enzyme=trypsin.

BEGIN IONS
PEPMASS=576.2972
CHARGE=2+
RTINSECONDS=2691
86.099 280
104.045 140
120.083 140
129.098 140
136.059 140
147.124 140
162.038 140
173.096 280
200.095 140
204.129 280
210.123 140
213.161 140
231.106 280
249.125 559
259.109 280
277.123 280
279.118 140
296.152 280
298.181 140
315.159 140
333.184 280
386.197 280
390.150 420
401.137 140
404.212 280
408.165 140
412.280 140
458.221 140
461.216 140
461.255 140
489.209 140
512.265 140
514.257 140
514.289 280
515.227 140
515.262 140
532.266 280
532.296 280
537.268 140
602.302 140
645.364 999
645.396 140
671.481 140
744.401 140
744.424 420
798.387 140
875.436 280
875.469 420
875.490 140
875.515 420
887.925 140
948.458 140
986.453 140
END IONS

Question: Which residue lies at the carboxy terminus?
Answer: K, lysine.

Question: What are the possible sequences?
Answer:
1. EFMVLQAEGK [very strong, 99%]

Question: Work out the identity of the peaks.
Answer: 333.184 y3, 404.212 y4, 532.266 y5, 645.364 y6, 744.424 y7, 875.469 y8, 277.123 b2, 408.165 b3, 948.458 b8, 386.197 y4-H2O, 514.257 y5-H2O, 259.109 b2-H2O, 390.150 b3-H2O, 489.209 b4-H2O, 602.302 b5-H2O, 249.125 a2, 213.161 int. VL, 279.118 int. FM, 86.099 imm. L/I, 120.083 imm. F

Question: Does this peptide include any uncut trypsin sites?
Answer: Zero missed sites.

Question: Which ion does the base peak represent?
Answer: The annotation at m/z 645.364 is y6, which stands for the last 6 residues (LQAEGK), charge 1+.